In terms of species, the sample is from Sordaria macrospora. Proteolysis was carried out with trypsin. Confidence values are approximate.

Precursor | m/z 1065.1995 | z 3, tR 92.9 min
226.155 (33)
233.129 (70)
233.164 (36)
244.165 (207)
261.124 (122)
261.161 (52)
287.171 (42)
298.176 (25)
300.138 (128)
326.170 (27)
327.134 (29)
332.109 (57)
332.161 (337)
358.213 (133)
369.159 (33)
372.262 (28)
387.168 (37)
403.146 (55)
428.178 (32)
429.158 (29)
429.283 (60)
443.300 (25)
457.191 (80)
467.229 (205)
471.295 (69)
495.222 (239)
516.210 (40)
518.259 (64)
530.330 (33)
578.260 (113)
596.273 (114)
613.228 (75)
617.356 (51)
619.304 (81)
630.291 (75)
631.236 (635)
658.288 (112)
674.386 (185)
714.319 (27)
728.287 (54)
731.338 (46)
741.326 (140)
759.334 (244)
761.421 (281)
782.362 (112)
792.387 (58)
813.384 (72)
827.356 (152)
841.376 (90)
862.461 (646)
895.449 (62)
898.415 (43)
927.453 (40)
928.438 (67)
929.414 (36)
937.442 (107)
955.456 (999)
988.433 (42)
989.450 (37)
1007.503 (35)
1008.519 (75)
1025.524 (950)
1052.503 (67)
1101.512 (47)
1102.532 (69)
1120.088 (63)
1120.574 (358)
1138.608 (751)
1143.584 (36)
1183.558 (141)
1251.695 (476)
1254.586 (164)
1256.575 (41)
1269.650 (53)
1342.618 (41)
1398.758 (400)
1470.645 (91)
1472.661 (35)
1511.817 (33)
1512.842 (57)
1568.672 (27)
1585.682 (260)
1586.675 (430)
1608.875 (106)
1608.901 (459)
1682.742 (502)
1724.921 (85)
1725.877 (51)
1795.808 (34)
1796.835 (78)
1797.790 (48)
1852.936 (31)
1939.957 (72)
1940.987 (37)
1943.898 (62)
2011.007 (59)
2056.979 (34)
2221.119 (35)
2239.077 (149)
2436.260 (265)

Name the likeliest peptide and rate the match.
YPAYYTPVPMASEDPLFLLYTSGSTGKPK
Conf.: 0.95

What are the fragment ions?
  226.155 y2-H2O
  233.129 a2
  233.164 internal LF-CO
  244.165 y2
  261.124 b2
  261.161 internal LF
  287.171 internal TGK
  298.176 internal TPV
  300.138 internal PMA
  326.170 internal DPL
  327.134 internal YY
  332.109 internal SED
  332.161 b3
  358.213 internal PLF
  372.262 y3
  387.168 internal PMAS
  403.146 internal ASED
  428.178 internal YYT
  429.158 internal SEDP
  429.283 y4
  467.229 a4
  471.295 internal PLFL
  495.222 b4
  516.210 internal PMASE
  530.330 y5
  596.273 internal PAYYT
  617.356 y6
  630.291 a5
  631.236 internal PMASED
  658.288 b5
  674.386 y7
  731.338 a6
  741.326 b6-H2O
  759.334 b6
  761.421 y8
  862.461 y9
  937.442 b8-H2O
  955.456 b8
  1007.503 y10-H2O
  1025.524 y10
  1052.503 b9
  1138.608 y11
  1183.558 b10
  1251.695 y12
  1254.586 b11
  1398.758 y13
  1470.645 b13
  1585.682 b14
  1586.675 b14 iso1
  1608.901 y15
  1682.742 b15
  1795.808 b16
  2011.007 y19
  2221.119 y21-H2O

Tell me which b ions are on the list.
b2, b3, b4, b5, b6, b8, b9, b10, b11, b13, b14, b15 and b16.

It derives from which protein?
Acetyl-coenzyme A synthetase (SMACR_04207, A0A8S8ZCQ0), residues 260 to 288.

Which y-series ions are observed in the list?
y2, y3, y4, y5, y6, y7, y8, y9, y10, y11, y12, y13, y15 and y19.